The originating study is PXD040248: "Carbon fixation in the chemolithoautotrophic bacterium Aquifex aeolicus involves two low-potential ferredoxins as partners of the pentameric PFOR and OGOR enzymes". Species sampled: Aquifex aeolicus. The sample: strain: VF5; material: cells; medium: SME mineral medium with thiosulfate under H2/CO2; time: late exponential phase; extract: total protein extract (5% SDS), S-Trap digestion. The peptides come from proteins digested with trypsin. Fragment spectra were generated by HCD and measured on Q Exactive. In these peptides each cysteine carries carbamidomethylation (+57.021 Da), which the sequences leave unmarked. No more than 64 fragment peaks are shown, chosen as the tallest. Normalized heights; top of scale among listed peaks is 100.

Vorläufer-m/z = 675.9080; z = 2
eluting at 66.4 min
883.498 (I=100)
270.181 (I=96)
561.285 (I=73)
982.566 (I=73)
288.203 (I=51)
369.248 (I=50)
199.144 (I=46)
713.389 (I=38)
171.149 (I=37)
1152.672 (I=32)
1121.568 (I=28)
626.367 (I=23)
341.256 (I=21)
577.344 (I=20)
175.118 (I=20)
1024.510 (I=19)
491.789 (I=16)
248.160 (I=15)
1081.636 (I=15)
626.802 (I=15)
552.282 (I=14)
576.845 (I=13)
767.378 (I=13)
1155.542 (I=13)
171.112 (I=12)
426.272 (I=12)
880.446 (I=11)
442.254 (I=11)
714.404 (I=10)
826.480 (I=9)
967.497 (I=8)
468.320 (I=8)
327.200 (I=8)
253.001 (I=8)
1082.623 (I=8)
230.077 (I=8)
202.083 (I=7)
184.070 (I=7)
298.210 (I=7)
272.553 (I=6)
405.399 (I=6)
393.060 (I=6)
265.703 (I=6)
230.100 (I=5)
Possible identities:
1. VVAVVGISPKPER [0.99]
Elemental formula: C61H107N17O17
Precursor error: -1.2 ppm
Explained intensity: 64%
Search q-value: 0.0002
Protein: CoA-binding domain-containing protein (aq_1869, O67717)
Neutral mass: 1349.801 Da
Order not shown by the fragments: P9-E12
Peak identities: 175.118 (y1), 626.367 (y5), 713.389 (y6), 826.480 (y7), 883.498 (y8), 442.254 (y8²⁺), 982.566 (y9), 491.789 (y9²⁺), 1081.636 (y10), 1152.672 (y11), 576.845 (y11²⁺), 199.144 (b2), 270.181 (b3), 369.248 (b4), 468.320 (b5), 171.149 (a2), 341.256 (a4), 171.112 (int(VA)), 327.200 (int(AVVG)), 426.272 (int(ISPK))